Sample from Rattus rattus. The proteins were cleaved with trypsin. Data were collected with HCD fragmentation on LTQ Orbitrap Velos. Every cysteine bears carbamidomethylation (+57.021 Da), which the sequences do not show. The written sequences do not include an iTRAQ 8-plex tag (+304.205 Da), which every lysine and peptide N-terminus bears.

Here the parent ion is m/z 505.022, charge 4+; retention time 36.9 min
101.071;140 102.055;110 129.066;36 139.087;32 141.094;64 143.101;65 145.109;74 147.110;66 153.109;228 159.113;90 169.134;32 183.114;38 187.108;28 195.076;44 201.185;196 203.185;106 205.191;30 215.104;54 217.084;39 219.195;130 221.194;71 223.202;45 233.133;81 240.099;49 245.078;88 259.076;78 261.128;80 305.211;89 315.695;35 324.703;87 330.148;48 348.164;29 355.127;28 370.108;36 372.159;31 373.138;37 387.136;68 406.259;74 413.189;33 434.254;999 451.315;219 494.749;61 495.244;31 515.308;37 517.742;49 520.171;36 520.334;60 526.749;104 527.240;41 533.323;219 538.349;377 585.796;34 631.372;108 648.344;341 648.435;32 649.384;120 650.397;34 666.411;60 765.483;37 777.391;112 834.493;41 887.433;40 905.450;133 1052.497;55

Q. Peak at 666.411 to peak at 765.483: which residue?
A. Delta = 99.072; match: valine (V) (residue mass 99.068).

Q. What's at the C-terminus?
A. Lysine, symbol K.

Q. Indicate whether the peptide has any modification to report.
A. Yes: oxidation on M6.

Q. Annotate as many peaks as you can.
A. Imm-Q 101.07; Imm-E 102.06; internal-SV-CO 159.11; internal-SV 187.11; internal-VD 215.10; internal-DE-CO 217.08; internal-M[Oxidation]L-CO 233.13; internal-DE 245.08; internal-M[Oxidation]L 261.13; intact tag 305.21; y3-H2O++ 324.70; internal-M[Oxidation]LS-H2O 330.15; internal-M[Oxidation]LS 348.16; internal-DEQ-H2O 355.13; internal-DEQ 373.14; a1 406.26; b1 434.25; y1 451.32; b2-H2O 515.31; internal-DEQM[Oxidation] 520.17; y2-H2O 520.33; b2 533.32; y2 538.35; b3 648.34; y3-NH3 649.38; y3-NH3 13C 650.40; y3 666.41; y4 765.48; b4 777.39; y5-H2O 834.49; b5-H2O 887.43; b5 905.45; b6 1052.50

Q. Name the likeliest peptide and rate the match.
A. EVDEQM[Oxidation]LSVQSK (confident, 99%)

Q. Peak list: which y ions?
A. y1, y2, y3 and y4.